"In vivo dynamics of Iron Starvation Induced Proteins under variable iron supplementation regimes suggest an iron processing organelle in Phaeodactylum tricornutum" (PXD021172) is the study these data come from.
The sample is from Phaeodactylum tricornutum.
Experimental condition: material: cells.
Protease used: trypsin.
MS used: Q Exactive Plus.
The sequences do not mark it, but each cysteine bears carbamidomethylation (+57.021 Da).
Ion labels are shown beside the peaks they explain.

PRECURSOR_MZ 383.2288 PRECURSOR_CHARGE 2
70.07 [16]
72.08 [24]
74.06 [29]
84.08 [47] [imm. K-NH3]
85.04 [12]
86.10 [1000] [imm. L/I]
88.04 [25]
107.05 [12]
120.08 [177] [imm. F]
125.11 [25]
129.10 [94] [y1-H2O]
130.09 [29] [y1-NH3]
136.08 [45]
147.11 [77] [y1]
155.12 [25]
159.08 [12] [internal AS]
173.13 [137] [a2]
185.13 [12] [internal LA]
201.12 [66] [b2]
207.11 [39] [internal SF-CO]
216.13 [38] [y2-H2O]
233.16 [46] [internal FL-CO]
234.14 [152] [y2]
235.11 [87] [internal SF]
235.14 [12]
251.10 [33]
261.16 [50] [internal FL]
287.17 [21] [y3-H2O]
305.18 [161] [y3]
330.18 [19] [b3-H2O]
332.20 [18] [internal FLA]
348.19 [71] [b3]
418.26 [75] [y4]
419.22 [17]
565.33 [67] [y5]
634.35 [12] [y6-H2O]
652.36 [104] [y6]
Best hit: LSFLASK
Certainty: firm
PTMs: none; Error: -0.3 ppm; Share of listed intensity explained: 90%; Backbone bonds with an ion: 6 of 6; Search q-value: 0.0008; Measured neutral mass: 764.443 Da; Residues the ladder does not order: none